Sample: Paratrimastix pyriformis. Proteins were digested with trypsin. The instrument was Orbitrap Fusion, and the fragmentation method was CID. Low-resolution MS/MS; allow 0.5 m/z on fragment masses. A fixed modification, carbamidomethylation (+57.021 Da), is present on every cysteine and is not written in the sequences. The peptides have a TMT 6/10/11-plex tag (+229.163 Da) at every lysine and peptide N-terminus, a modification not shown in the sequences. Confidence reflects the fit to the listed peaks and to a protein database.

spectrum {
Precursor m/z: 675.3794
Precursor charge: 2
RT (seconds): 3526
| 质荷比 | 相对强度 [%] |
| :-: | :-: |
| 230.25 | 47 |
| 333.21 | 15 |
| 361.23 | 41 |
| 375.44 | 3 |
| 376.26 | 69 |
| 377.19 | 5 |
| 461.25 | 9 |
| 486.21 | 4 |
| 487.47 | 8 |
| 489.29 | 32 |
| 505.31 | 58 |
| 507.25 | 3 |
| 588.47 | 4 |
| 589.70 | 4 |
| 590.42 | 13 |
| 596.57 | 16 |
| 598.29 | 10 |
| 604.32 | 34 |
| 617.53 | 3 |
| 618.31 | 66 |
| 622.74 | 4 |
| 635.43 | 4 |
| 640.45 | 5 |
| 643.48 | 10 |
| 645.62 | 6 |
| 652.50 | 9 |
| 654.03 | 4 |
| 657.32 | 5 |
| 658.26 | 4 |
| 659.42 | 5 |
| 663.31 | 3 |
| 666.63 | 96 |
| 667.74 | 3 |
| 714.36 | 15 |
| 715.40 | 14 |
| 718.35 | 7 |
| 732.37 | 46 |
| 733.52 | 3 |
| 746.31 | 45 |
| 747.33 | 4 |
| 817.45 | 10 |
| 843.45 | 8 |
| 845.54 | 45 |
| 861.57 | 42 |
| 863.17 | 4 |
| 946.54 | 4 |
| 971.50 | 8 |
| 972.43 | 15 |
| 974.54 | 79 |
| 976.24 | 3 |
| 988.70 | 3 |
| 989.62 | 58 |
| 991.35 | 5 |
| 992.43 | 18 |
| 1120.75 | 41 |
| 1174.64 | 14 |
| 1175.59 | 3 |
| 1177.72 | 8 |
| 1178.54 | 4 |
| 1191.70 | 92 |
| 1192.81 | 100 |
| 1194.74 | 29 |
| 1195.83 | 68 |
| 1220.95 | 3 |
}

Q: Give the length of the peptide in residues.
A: It has 7 residues.

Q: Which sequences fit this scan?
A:
#1 MQEQVEK (prob. 99%)

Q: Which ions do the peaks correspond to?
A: y1 = 376.26, y2 = 505.31, y3 = 604.32, y4 = 732.37, y5 = 861.57, y6 = 989.62, b1 = 361.23, b2 = 489.29, b3 = 618.31, b4 = 746.31, b5 = 845.54, b6 = 974.54, y4-H2O = 714.36, y5-H2O = 843.45, y6-H2O = 971.50, y6-NH3 = 972.43, a1 = 333.21, a2 = 461.25, a3 = 590.42, a4 = 718.35, a5 = 817.45, a6 = 946.54, p-H2O++ = 666.63, y1 isotope = 377.19, y4 isotope = 733.52, b4 isotope = 747.33

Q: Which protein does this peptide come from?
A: Ion-transporting P-type ATPase (PAPYR_4941, A0ABQ8UL26), residues 919 to 925.

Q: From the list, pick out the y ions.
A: y1, y2, y3, y4, y5 and y6.

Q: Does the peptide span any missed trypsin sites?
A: The peptide contains none.